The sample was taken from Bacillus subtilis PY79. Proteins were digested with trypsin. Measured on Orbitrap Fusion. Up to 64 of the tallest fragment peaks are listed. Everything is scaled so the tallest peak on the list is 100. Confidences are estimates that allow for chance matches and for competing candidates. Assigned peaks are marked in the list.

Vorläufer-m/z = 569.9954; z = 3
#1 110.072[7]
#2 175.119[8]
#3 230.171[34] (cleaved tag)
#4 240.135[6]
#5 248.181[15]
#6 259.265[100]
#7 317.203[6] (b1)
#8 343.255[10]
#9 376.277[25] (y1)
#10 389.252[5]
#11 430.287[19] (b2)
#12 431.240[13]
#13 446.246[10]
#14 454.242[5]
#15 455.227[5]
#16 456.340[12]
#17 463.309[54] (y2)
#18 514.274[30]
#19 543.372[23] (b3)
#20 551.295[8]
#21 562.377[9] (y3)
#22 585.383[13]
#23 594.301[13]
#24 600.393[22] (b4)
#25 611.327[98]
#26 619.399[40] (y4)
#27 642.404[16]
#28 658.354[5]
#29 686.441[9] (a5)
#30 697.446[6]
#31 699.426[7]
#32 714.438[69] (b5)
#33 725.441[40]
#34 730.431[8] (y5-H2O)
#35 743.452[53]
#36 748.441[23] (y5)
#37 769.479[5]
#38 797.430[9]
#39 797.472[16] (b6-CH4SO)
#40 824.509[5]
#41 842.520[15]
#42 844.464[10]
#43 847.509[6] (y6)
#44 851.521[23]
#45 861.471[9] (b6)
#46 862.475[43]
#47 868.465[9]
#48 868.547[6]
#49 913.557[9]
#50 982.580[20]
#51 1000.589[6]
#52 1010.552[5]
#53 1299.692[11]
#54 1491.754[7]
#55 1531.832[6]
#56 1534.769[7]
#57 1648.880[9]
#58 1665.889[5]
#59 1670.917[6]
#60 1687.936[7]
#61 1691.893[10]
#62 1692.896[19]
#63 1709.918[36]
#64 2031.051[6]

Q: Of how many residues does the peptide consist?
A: Residues: 12.

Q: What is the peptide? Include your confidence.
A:
  (+229.16)-SLLGNM(+15.99)VEGVSK(+229.16): secure, 99%

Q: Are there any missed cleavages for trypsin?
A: None present.

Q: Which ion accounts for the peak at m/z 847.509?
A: The peak at m/z 847.509 is y6: the last 6 residues (VEGVSK), charge 1+.

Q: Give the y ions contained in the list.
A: y1, y2, y3, y4, y5 and y6.